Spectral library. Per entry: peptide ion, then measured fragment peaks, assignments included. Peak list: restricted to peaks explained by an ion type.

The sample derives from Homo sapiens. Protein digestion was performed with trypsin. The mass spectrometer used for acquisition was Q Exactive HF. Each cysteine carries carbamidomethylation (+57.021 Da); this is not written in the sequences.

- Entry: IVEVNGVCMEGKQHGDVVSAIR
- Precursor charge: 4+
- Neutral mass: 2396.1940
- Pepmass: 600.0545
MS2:
133.043 <0.147> immonium C(cam)
175.119 <0.239> y1+
185.165 <1.000> a2+
213.160 <0.362> b2+
446.272 <0.175> y4+
633.852 <0.237> y12++
644.410 <0.187> y6+
698.369 <0.178> y13++
763.888 <0.238> y14++
816.453 <0.281> y8+
835.401 <0.156> y15-NH3++
843.905 <0.517> y15++
921.950 <0.227> y17++
953.513 <0.307> y9+
978.978 <0.257> y18++
Match confidence: 0.99

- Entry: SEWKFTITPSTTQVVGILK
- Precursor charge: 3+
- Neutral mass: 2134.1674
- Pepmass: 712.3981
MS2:
120.081 <1.000> immonium F
129.102 <0.672> y1-H2O+
130.086 <0.100> y1-NH3+
147.113 <0.222> y1+
157.097 <0.103> internal VG
159.091 <0.547> immonium W
185.090 <0.117> internal PS
189.087 <0.329> a2+
215.139 <0.124> internal TI
217.081 <0.162> b2+
260.196 <0.211> y2+
315.181 <0.127> internal WK
430.302 <0.369> y4+
529.371 <0.203> y5+
571.841 <0.174> y11++
614.315 <0.130> internal PSTTQV
779.360 <0.119> b6+
857.540 <0.356> y8+
892.461 <0.116> b7+
993.491 <0.158> b8+
1045.618 <0.220> y10+
1142.673 <0.136> y11+
Match confidence: 0.99